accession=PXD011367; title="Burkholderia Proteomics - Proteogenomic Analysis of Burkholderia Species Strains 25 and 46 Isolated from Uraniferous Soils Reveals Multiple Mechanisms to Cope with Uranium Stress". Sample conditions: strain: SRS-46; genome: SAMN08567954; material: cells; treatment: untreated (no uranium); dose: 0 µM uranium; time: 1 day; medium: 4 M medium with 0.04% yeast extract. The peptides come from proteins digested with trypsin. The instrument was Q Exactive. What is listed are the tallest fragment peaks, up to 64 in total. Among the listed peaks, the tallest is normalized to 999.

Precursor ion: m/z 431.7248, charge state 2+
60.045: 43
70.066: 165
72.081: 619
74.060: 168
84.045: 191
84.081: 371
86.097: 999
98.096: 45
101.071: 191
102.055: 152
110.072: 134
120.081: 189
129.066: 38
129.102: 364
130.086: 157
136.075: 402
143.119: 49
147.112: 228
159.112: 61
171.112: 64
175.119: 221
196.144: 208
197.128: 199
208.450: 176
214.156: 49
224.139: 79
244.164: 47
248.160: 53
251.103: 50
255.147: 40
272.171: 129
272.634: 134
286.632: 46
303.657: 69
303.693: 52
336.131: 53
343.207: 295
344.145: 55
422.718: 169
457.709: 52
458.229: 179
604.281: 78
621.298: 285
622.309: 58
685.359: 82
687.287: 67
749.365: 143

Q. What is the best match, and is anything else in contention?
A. QIYDAPR
Certainty: probable
Lower-ranked matches: none

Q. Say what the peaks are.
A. 175.12 y1, 272.17 y2, 343.21 y3, 458.23 y4, 621.30 y5, 255.15 y2-NH3, 224.14 b2-H2O, 101.07 a1, 214.16 a2, 422.72 precursor-H2O++, 70.07 imm(P), 84.05 imm(Q-NH3), 86.10 imm(L/I), 136.08 imm(Y)

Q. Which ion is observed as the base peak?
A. The ion at m/z 86.097 is imm(L/I), corresponding to the immonium ion of leucine or isoleucine.

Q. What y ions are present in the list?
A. y1, y2, y3, y4 and y5.

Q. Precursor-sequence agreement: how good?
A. Calculated m/z 431.7245 implies an error of +0.7 ppm.